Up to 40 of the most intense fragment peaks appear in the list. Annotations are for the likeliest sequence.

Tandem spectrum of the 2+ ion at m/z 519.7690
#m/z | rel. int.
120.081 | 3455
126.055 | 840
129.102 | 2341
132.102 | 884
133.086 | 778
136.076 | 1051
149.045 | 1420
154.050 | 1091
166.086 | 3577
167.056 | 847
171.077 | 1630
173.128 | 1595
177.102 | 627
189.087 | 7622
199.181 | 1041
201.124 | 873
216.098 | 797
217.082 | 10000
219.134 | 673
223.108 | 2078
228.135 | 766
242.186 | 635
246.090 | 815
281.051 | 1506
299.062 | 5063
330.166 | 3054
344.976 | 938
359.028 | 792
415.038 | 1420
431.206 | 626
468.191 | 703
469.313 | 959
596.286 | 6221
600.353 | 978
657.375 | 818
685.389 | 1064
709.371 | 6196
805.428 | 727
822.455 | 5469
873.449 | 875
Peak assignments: 120.081 F immonium, 166.086 y(1)+, 189.087 a(2)+, 217.082 b(2)+, 223.108 y(2)+, 242.186 int LK, 246.090 int NM, 330.166 b(3)+, 431.206 int KNMG, 468.191 y(4)+, 469.313 int LLKN, 596.286 y(5)+, 685.389 b(6)+, 709.371 y(6)+, 805.428 y(7)-NH3+, 822.455 y(7)+, 873.449 b(8)+
Putative peptide: SELLKNMGF
Estimated probability: 99%
Modified residues: none
Elemental formula: C46H75N11O14S
Precursor mass error: +1.8 ppm
Bonds covered: 7 of 8
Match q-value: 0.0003
Source protein: Spatacsin (SPG11, Q96JI7)
Residues: 742-750

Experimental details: The sample under study is from Homo sapiens. Conditions of this sample: extract: HLA-I bound peptides (immunoprecipitation). Take into account that no protease digestion was applied to these peptides. How were the spectra acquired? On Orbitrap Fusion Lumos, using HCD.